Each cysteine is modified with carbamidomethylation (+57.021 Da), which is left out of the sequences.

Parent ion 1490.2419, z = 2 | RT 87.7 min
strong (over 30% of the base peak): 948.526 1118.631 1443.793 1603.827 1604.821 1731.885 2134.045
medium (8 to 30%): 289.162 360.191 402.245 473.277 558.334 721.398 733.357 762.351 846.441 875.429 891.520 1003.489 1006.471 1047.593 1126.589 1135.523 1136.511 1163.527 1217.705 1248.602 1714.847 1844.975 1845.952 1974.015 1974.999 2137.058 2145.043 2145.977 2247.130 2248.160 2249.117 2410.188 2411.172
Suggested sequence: LMEPVYLCEIQCPEVAVGGIYGVLNR
Conf.: 0.99
Molecular formula: C132H211N33O39S3
Error: -0.4 ppm
Intensity explained: 81%
Cleavages seen: 17 of 25
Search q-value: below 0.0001
Species: Nasonia vitripennis
Precursor neutral mass: 2978.469 Da
Order not shown by the fragments: L1-V5, P13-E14, G22-V23, N25-R26
Assignments: {"289.162": "y2", "402.245": "y3", "558.334": "y5", "721.398": "y6", "948.526": "y9", "1047.593": "y10", "1118.631": "y11", "1217.705": "y12", "1443.793": "y14", "1603.827": "y15", "1731.885": "y16", "1844.975": "y17", "1974.015": "y18", "2134.045": "y19", "2247.130": "y20", "2410.188": "y21", "733.357": "b6", "846.441": "b7", "1006.471": "b8", "1135.523": "b9", "1248.602": "b10", "2145.977": "b19", "1714.847": "y16-NH3", "360.191": "internal PVY", "473.277": "internal PVYL", "762.351": "internal PVYLCE", "1604.821": "y15 isotope", "2411.172": "y21 isotope"}

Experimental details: Sample source (organism): Nasonia vitripennis. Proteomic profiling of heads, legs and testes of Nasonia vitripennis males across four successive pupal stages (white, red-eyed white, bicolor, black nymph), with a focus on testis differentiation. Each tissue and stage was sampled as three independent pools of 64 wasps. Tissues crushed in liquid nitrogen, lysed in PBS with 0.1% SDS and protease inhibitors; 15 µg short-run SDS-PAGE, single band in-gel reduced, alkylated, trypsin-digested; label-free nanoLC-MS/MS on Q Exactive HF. Digestion enzyme: trypsin. The spectra were recorded on Q Exactive HF.